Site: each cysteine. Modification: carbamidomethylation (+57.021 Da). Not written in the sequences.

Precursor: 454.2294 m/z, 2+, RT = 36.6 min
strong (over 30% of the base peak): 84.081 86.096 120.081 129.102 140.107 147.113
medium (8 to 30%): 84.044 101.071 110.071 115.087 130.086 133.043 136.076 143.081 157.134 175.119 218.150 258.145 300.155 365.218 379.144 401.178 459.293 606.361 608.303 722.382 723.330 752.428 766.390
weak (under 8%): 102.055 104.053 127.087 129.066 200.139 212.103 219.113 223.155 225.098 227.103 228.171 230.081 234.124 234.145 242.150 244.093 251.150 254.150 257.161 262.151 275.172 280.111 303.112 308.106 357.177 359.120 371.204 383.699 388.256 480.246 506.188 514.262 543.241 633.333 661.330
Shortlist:
* K(prop)DGADFAK (confidence 85%)
* (prop)-KDGADFAK (confidence 5%)
Positional isomers that this scan does not fully resolve.
Modified residues: propionylation on K1; Elemental formula: C40H62N10O14; Calculated monoisotopic mass: 906.4447 Da; Matched intensity: 42%; Backbone bonds with an ion: 7 of 7; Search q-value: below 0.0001; Residues whose order the peaks leave open: none
Fragment ions for the leading candidate: 147.11 -> y1 +K | 218.15 -> y2 +A | 365.22 -> y3 +F | 480.25 -> y4 +D | 608.30 -> y6 +GA | 723.33 -> y7 +D | 300.16 -> b2 +K(prop)D | 357.18 -> b3 +G | 543.24 -> b5 +AD | 129.10 -> y1-H2O | 130.09 -> y1-NH3 | 200.14 -> y2-H2O | 157.13 -> a1 | 244.09 -> DGA internal | 359.12 -> DGAD internal | 84.08 -> immonium K-NH3 | 120.08 -> immonium F

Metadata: Species listed for the study: Escherichia coli and Homo sapiens. Digestion was done with trypsin. Acquisition details: instrument Orbitrap Eclipse, fragmentation HCD.